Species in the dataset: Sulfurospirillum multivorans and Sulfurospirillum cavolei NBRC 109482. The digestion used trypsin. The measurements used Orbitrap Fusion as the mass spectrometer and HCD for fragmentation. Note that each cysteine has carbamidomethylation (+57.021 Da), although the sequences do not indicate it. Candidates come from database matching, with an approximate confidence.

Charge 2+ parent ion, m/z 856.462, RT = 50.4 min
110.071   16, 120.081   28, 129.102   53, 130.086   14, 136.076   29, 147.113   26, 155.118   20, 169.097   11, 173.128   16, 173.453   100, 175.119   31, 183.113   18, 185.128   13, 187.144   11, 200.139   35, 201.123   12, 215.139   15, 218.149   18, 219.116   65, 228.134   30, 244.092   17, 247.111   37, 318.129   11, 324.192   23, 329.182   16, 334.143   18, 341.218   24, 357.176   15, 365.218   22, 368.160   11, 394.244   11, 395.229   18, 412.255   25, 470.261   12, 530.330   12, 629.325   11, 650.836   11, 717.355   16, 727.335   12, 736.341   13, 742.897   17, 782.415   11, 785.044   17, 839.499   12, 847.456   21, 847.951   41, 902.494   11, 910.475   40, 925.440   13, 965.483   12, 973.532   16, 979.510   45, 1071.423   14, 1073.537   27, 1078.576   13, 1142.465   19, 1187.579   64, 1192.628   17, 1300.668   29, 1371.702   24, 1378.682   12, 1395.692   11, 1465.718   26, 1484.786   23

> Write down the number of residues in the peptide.
Number of residues: 15.

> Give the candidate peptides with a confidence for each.
QVLAINYGAHDEILR, almost certain, 99%

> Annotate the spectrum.
y1 = 175.119 | y4 = 530.330 | y6 = 782.415 | y8 = 910.475 | y9 = 1073.537 | y10 = 1187.579 | y11 = 1300.668 | y11^2 = 650.836 | y12 = 1371.702 | y13 = 1484.786 | y13^2 = 742.897 | b2 = 228.134 | b3 = 341.218 | b4 = 412.255 | b3-NH3 = 324.192 | b4-H2O = 394.244 | b4-NH3 = 395.229 | a2 = 200.139 | parent-H2O^2 = 847.456 | parent-NH3^2 = 847.951 | immonium H = 110.071 | immonium Y = 136.076